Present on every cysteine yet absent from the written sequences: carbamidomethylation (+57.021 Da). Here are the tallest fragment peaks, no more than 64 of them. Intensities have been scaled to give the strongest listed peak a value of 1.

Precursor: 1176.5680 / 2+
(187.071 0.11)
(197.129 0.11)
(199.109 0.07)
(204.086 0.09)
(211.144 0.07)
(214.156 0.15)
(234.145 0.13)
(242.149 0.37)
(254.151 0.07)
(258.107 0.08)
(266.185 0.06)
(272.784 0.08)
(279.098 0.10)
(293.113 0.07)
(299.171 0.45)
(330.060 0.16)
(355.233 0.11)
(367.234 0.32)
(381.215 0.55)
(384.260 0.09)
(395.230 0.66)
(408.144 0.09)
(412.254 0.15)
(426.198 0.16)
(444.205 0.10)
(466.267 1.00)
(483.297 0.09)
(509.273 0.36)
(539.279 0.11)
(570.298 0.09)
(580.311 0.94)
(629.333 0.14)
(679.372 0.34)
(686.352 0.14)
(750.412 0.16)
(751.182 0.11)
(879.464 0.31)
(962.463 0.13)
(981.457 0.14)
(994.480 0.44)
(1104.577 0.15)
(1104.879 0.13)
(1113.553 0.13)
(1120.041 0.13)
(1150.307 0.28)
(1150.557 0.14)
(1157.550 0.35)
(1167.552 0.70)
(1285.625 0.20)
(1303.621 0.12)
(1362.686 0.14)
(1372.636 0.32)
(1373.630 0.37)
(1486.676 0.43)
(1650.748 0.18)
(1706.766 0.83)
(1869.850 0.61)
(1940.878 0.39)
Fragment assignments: 234.145 y2 +SK, 381.215 y3 +F, 509.273 y4 +Q, 580.311 y5 +A, 679.372 y6 +V, 750.412 y7 +A, 879.464 y8 +E, 994.480 y9 +D, 1157.550 y10 +Y, 1285.625 y11 +Q, 1372.636 y12 +S, 1486.676 y13 +N, 1706.766 y15 +GY, 1869.850 y16 +Y, 1940.878 y17 +A, 242.149 b2 +QL, 299.171 b3 +G, 412.254 b4 +L, 483.297 b5 +A, 395.230 b4-NH3, 466.267 b5-NH3, 629.333 b6-NH3, 686.352 b7-NH3, 962.463 b9-H2O, 214.156 a2, 384.260 a4, 1167.552 precursor-H2O^2, 279.098 internal YD, 355.233 internal LGLA, 1373.630 y12 iso1
Call: QLGLAYGYNSQYDEAVAQFSK
Probability: 99%
Formula: C106H154N26O35; Calculated mass: 2351.1070 Da; Intensity explained: 76%; Taxon: Homo sapiens; Observed mass: 2351.121 Da; Residues whose order the peaks leave open: Q1-L2, G7-Y8, S20-K21

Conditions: Organism of origin: Homo sapiens. Sample details: material: cell lysate tryptic digest; method: 1D RP UHPLC-MS/MS, 240 min gradient. The peptide ions were fragmented by HCD.